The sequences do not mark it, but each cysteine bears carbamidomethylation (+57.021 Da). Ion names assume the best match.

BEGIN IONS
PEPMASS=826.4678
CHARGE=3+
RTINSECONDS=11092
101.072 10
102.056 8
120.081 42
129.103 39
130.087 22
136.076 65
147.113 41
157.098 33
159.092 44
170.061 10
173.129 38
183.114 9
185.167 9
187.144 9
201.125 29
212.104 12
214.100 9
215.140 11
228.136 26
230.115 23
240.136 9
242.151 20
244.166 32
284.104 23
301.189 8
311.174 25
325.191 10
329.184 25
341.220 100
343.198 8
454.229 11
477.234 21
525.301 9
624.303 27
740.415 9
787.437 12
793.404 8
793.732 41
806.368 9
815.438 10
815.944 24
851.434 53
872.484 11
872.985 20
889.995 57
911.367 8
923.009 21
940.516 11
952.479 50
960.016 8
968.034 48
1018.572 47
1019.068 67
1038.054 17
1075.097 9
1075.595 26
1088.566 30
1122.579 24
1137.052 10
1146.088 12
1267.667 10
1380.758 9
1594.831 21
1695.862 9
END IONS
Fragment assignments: 147.113 (y1), 244.166 (y2), 341.220 (y3), 1267.667 (y11), 1380.758 (y12), 740.415 (y13++), 889.995 (y16++), 968.034 (y18++), 1018.572 (y19++), 1075.097 (y20++), 157.098 (b2), 228.136 (b3), 329.184 (b4), 130.087 (y1-NH3), 311.174 (b4-H2O), 525.301 (b6-H2O), 129.103 (a2), 301.189 (a4), 212.104 (internal GAT-H2O), 230.115 (internal GAT), 343.198 (internal GATL), 101.072 (imm(Q)), 102.056 (imm(E)), 1019.068 (y19++ 13C)
Putative peptide: VGATLTGVGELVLDNNSVRLQPPK (confident)
Modifications: none | Formula: C108H185N31O35 | Calculated mass: 2476.3649 Da | Matched intensity: 45% | Cleavages seen: 12 of 23 | From protein: Mitochondrial ubiquitin ligase activator of NFKB 1 (MUL1, Q969V5) | Position in protein: 191-214 | Species: Homo sapiens

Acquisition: Sample organism: Homo sapiens. The digestion used trypsin. The peptide ions were fragmented by HCD.